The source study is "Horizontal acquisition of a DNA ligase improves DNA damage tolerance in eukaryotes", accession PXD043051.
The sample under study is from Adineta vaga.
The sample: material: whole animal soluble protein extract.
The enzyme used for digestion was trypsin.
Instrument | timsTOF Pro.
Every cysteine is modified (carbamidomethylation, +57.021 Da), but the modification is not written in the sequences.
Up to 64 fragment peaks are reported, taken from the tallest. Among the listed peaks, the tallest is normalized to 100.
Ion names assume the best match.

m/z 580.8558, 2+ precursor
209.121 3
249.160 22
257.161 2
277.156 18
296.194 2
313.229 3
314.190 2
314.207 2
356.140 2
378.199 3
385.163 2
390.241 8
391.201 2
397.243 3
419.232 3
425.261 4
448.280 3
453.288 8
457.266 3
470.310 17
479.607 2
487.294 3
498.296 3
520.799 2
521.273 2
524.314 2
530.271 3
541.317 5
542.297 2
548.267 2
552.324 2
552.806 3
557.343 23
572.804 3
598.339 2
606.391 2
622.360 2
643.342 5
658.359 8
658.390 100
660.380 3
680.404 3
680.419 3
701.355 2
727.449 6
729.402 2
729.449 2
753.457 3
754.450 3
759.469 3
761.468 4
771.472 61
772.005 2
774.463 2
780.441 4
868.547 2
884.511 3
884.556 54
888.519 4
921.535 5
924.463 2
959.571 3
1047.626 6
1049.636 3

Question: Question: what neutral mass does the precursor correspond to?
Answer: Result 1159.697 Da; calc: (m/z − 1.00728) × 2.

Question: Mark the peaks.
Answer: 470.31: y_4, 557.34: y_5, 658.39: y_6, 771.47: y_7, 884.56: y_8, 1047.63: y_9, 524.31: y_9++, 277.16: b_2, 390.24: b_3, 257.16: y_2-NH3, 453.29: y_4-NH3, 753.46: y_7-H2O, 754.45: y_7-NH3, 249.16: a_2

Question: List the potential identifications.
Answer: LYLITSPVVR
Confidence in the match: 99%

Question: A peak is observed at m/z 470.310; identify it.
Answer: m/z: 470.310 | Ion: y_4 | Description: the last 4 residues (PVVR), charge 1+

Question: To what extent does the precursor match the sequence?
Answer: The error is +0.5 ppm, given a calculated m/z of 580.8555.